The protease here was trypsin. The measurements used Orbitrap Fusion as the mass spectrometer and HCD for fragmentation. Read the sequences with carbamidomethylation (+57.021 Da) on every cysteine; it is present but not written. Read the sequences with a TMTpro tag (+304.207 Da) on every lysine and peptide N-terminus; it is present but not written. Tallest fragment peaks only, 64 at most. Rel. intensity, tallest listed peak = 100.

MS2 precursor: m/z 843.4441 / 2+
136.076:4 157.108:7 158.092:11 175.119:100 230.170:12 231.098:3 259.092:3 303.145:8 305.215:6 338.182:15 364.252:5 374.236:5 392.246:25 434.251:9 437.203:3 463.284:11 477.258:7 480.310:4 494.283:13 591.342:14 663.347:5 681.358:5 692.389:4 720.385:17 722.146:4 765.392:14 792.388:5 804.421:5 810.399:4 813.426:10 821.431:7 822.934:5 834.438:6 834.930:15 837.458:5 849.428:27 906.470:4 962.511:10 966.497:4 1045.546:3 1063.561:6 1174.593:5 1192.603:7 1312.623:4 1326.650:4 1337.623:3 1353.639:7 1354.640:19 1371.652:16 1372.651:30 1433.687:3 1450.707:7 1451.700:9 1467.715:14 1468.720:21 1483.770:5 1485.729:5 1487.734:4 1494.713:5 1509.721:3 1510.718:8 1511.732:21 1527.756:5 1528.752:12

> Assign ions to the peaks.
175.119 y1+ +R
494.283 y3+ +YR
837.458 y6+ +ITE
966.497 y7+ +E
392.246 b1+ +S
463.284 b2+ +A
591.342 b3+ +Q
720.385 b4+ +E
849.428 b5+ +E
962.511 b6+ +I
1063.561 b7+ +T
1192.603 b8+ +E
157.108 y1-H2O+
158.092 y1-NH3+
477.258 y3-NH3+
1045.546 b7-H2O+
1174.593 b8-H2O+
364.252 a1+
692.389 a4+
821.431 a5+
834.438 precursor-H2O++
834.930 precursor-NH3++
231.098 internal TE
259.092 internal EE
136.076 immonium Y
305.215 whole tag

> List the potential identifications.
1. SAQEEITEYRR (99%)

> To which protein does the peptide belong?
Neurofilament heavy polypeptide (Nefh, P16884), residues 309 to 319.

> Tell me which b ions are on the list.
b1, b2, b3, b4, b5, b6, b7 and b8.

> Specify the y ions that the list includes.
y1, y3, y6 and y7.